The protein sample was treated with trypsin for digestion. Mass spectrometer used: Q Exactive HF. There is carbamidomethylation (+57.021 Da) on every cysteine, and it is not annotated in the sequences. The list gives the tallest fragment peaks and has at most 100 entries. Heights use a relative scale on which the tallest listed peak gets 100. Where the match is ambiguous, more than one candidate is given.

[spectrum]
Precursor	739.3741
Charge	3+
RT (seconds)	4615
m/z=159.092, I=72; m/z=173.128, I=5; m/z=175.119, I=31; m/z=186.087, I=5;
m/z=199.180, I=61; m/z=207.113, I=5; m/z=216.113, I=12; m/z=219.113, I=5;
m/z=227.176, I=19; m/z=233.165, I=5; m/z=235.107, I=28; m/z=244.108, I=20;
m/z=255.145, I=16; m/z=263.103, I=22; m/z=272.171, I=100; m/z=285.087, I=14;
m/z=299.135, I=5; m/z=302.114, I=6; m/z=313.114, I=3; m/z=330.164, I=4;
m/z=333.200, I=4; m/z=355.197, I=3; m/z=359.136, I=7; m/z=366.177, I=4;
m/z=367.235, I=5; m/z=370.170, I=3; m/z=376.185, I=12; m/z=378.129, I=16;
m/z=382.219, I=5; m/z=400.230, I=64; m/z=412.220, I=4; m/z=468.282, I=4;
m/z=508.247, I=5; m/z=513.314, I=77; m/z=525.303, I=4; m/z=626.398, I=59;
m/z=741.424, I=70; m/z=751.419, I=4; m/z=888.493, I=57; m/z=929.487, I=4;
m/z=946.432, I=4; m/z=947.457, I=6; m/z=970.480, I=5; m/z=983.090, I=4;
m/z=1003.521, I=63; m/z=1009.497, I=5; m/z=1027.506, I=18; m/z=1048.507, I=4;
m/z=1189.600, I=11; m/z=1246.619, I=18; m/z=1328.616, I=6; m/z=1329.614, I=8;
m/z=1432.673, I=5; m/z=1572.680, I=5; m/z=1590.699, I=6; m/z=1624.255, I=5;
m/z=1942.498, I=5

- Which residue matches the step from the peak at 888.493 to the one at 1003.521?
  gap=115.028; residue=aspartate (D); residue mass=115.027

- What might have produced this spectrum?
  {"LIGTTGPNSEGWDFDLLQPR": "secure"}

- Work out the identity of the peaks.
  159.092: imm W, 175.119: y1, 199.180: a2, 216.113: internal GW-CO, 227.176: b2, 235.107: internal DF-CO, 244.108: internal GW, 255.145: y2-NH3, 263.103: internal DF, 272.171: y2, 299.135: internal PNS, 302.114: internal WD, 359.136: internal GWD, 367.235: b4-H2O, 370.170: internal TGPN, 376.185: internal FDL, 378.129: internal DFD, 382.219: y3-H2O, 400.230: y3, 468.282: b5-H2O, 513.314: y4, 525.303: b6-H2O, 626.398: y5, 741.424: y6, 888.493: y7, 970.480: b10, 1003.521: y8, 1009.497: b11-H2O, 1027.506: b11, 1189.600: y9, 1246.619: y10, 1328.616: b13, 1329.614: b13 13C, 1590.699: b15

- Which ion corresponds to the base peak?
  The m/z 272.171 peak is y2, meaning the last 2 residues (PR), charge 1+.

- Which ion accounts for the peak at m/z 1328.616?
  The ion observed at m/z 1328.616 is b13. It represents the first 13 residues (LIGTTGPNSEGWD), charge 1+.